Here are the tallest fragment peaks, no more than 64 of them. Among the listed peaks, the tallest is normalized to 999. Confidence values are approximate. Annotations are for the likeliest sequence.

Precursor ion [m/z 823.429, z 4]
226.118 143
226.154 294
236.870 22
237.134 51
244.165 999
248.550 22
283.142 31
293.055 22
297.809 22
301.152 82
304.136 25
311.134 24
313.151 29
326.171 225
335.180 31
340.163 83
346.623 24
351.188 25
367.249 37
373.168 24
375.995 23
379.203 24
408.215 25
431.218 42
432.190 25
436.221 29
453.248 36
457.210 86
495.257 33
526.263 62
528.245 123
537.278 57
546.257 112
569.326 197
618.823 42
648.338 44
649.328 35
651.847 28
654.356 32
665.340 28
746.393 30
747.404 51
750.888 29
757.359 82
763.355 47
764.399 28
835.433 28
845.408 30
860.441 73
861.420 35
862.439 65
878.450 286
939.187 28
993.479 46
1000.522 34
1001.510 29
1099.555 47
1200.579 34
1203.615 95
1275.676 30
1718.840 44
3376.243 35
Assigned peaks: 244.165 y2; 569.326 y5; 1000.522 y9; 618.823 y11++; 654.356 y18+++; 537.278 b5; 665.340 b6; 764.399 b7; 878.450 b8; 226.154 y2-H2O; 750.888 y14-NH3++; 335.180 b3-H2O; 746.393 b7-H2O; 860.441 b8-H2O; 861.420 b8-NH3; 431.218 b8-NH3++; 1200.579 b12-NH3; 226.118 internal-PQ; 237.134 internal-HV; 283.142 internal-PQG; 301.152 internal-VSN; 313.151 internal-PSQ; 326.171 internal-PLD; 340.163 internal-NPQ; 432.190 internal-SNVM; 453.248 internal-PQGGI; 457.210 internal-MPLD; 526.263 internal-PSQVN
Interpretation: HSKPSQVNPQGGIVSQEAPIHVSNVMPLDPK (0.90)
PTMs: none; Elemental formula: C143H232N42O45S; Calculated monoisotopic mass: 3289.6877 Da; Intensity explained: 69%; Cleavages seen: 9 of 30; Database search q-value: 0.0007; From protein: Large ribosomal subunit protein uL24 (rplX, A0A0B6AC65); Order not shown by the fragments: H1-S5, P9-I13, V14-I20, H21-V22, S23-M26, P27-D29, P30-K31

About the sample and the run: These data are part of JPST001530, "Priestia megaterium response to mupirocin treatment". Organism(s): Priestia megaterium NBRC 15308 = ATCC 14581. The protease here was trypsin. Acquisition was done on Q Exactive.